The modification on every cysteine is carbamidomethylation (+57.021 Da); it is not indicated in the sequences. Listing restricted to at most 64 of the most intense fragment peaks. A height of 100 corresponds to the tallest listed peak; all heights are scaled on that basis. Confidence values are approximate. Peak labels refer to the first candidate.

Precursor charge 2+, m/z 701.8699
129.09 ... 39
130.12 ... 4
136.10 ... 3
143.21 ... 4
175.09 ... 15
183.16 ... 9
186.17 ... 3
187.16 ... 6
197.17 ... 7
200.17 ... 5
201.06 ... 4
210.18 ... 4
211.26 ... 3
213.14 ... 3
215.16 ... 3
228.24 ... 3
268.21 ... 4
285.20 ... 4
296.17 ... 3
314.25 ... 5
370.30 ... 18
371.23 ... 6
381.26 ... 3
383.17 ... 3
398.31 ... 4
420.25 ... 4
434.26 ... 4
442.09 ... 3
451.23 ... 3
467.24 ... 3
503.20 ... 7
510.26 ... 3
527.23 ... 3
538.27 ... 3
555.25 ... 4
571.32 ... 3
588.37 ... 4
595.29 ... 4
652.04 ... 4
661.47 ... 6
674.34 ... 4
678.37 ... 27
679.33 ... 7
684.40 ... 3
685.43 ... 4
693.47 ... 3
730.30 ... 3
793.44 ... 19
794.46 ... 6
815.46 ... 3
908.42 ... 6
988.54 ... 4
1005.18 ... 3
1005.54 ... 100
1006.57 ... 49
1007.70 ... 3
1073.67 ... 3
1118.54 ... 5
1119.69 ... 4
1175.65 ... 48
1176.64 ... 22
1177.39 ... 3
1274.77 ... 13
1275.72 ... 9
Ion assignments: 175.09 is y1, 451.23 is y3, 678.37 is y5, 793.44 is y6, 908.42 is y7, 1005.54 is y8, 1118.54 is y9, 1175.65 is y10, 588.37 is y10^2, 1274.77 is y11, 228.24 is b2, 285.20 is b3, 398.31 is b4, 434.26 is y3-NH3, 988.54 is y8-NH3, 210.18 is b2-H2O, 268.21 is b3-NH3, 381.26 is b4-NH3, 200.17 is a2, 370.30 is a4, 679.33 is y5 isotope, 794.46 is y6 isotope, 1006.57 is y8 isotope, 1119.69 is y9 isotope, 1176.64 is y10 isotope, 1275.72 is y11 isotope
Candidate: KVGLPDDNLFER
Conf.: 0.99
Mods: none
Chemical formula: C62H99N17O20
Monoisotopic mass: 1401.7252 Da
Precursor error: +0.0 ppm
Matched intensity: 69%
Protein match: Sulfatase N-terminal domain-containing protein (CHLRE_04g226050v5, A0A2K3DUM3)
Protein's organism: Chlamydomonas reinhardtii
Neutral mass: 1401.725 Da
Order not shown by the fragments: N8-L9, F10-E11

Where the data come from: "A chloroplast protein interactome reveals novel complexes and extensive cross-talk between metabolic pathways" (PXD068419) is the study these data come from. organism=Chlamydomonas reinhardtii. Digestion protease: trypsin. Spectrometer: Orbitrap Fusion Lumos. MS2 resolution: low (0.5 m/z tolerance).